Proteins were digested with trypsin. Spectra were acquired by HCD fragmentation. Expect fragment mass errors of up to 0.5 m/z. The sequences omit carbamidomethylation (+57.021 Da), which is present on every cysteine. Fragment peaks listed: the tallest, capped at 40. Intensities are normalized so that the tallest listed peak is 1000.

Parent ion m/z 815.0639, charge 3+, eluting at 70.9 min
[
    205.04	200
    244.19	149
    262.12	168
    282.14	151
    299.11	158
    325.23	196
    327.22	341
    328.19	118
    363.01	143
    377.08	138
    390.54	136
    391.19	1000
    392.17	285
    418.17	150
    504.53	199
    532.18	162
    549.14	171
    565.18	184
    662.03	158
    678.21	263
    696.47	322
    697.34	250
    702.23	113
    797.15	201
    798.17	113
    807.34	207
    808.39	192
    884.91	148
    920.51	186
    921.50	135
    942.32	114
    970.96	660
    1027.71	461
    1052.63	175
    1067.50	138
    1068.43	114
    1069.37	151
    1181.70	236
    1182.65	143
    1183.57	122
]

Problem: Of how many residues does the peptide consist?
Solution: Residue count: 20.

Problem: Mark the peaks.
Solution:
  262.12 y2
  418.17 y3
  565.18 y4
  678.21 y5
  807.34 y6
  920.51 y7
  1067.50 y8
  1181.70 y9
  696.47 y11²⁺
  884.91 y14²⁺
  942.32 y15²⁺
  970.96 y16²⁺
  205.04 b2
  391.19 b3
  244.19 y2-H2O
  363.01 a3
  392.17 b3 isotope
  921.50 y7 isotope
  1068.43 y8 isotope
  1182.65 y9 isotope

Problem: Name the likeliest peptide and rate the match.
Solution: M[+15.9949]GWLGDFNDPINFLELFRDK (confidence 99%)